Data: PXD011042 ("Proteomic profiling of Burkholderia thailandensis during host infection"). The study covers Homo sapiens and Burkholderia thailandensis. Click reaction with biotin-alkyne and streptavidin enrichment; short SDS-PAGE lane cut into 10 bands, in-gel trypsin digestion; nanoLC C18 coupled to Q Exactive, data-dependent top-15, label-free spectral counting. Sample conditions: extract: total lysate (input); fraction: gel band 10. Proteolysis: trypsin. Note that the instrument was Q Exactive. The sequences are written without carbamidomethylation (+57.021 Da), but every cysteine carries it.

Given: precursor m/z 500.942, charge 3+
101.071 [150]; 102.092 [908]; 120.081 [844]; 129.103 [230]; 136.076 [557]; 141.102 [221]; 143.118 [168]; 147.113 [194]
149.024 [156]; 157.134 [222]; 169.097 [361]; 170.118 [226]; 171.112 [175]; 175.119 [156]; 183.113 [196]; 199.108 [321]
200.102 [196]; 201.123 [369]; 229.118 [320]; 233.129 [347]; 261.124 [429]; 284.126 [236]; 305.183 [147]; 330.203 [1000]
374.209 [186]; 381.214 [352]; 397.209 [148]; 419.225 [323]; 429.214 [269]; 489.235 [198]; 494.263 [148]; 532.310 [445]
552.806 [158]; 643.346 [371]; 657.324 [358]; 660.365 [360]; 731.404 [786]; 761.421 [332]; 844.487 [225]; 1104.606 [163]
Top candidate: IDPAPYIAQLNSAK 99%
Formula: C68H109N17O21 | Monoisotopic mass: 1499.7984 Da | Matched intensity: 47% | Bond coverage: 10 of 13 | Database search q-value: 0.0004 | Protein match: Efflux transporter, RND family, MFP subunit (C7S16_2767, A0AAW9CZ21) | Position in protein: 47-60 | Protein's organism: Burkholderia thailandensis | Order not fixed by the main ion series: I1-D2, P3-A4, S12-A13
Peak annotations: {"147.11": "y1", "305.18": "y3", "419.23": "y4", "532.31": "y5", "660.37": "y6", "731.40": "y7", "844.49": "y8", "1104.61": "y10", "552.81": "y10^2", "229.12": "b2", "397.21": "b4", "494.26": "b5", "657.32": "b6", "129.10": "y1-H2O", "643.35": "y6-NH3", "201.12": "a2", "284.13": "int DPA", "374.21": "int PYI", "429.21": "int PAPY", "101.07": "Q immonium", "136.08": "Y immonium"}